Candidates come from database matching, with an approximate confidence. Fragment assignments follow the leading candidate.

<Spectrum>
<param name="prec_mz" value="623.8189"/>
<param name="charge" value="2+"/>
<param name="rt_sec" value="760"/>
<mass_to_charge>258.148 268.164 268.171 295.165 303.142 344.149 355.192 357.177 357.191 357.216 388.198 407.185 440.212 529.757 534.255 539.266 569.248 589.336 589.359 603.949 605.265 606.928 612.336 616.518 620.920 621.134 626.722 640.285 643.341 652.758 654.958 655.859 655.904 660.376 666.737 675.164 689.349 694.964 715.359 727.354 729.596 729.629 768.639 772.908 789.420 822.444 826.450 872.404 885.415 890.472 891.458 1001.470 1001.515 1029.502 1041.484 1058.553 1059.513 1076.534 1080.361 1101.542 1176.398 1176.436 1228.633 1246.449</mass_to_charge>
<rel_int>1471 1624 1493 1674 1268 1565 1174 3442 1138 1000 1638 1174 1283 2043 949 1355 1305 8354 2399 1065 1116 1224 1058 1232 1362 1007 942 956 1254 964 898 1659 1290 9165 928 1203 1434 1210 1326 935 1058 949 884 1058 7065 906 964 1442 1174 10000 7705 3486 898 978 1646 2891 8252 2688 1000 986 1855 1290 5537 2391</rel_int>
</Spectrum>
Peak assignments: 589.34 y(5) | 660.38 y(6) | 789.42 y(7) | 890.47 y(8) | 1076.53 y(9) | 357.18 b(3) | 1001.47 b(9) | 643.34 y(6)-NH3 | 1059.51 y(9)-NH3 | 529.76 y(9)-H2O^2+ | 440.21 b(4)-H2O | 569.25 b(5)-H2O | 640.29 b(6)-H2O
Match: AVE[+57.0215]TEAPVM[+15.9949]VK (confidence 0.60); or [+57.0215]-AVETEAPVM[+15.9949]VK (confidence 0.25)
Localization is not certain.
Species: Oryza sativa
Precursor neutral mass: 1245.623 Da

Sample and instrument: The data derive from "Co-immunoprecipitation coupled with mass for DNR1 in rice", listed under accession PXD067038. Source species: Oryza sativa. Experimental condition: strain: Zhonghua 11; genotype: pAct::DNR1-Flag transgenic; treatment: anti-Flag co-immunoprecipitation of DNR1-Flag; extract: anti-Flag immunoprecipitate, gel band. The proteins were cleaved with trypsin. Data were collected with CID fragmentation on autoflex.